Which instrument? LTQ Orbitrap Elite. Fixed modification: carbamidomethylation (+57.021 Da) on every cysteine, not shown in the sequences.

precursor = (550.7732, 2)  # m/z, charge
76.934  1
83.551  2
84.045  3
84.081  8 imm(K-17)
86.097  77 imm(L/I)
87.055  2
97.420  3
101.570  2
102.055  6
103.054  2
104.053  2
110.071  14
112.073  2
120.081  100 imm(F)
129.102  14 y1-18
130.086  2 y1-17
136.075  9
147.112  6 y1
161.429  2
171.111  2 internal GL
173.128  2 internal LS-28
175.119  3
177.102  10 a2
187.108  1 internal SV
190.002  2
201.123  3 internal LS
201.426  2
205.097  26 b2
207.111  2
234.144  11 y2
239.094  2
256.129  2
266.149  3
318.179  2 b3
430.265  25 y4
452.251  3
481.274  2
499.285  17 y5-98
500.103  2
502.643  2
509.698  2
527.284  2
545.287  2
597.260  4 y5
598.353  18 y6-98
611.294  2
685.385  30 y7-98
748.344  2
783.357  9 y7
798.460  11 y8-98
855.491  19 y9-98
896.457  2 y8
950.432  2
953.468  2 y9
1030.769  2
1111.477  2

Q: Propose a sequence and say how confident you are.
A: FGLSVS[Phospho]PVSK - 0.99